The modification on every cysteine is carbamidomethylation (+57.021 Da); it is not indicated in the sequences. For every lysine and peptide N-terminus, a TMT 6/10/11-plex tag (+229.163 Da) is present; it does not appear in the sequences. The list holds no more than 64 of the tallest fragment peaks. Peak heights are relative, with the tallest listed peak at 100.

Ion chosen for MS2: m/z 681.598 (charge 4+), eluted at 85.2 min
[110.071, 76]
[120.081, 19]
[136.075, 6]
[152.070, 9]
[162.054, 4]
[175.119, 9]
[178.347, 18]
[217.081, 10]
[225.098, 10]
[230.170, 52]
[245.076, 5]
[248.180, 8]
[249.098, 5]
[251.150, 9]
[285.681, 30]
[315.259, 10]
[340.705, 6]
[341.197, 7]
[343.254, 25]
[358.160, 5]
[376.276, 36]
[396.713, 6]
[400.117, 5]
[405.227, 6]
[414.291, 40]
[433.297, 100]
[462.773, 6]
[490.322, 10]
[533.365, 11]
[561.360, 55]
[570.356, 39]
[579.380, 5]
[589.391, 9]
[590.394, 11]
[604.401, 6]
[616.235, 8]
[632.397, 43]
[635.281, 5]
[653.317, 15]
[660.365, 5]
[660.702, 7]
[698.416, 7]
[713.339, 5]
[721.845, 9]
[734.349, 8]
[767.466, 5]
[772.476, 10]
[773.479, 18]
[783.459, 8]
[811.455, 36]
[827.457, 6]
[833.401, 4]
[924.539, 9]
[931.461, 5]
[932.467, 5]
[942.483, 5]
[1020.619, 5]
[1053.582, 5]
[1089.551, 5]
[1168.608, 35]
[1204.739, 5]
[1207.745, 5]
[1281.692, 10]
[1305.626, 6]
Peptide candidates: none found
Precursor neutral mass: 2722.363 Da

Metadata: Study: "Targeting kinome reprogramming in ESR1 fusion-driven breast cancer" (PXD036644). Species listed for the study: Homo sapiens and Mus musculus. The sample: material: patient-derived xenograft tumor; clinical group: ER-positive breast cancer; fraction: 04. Digestion was done with trypsin. For these measurements the instrument was LTQ Orbitrap and fragmentation was done by HCD.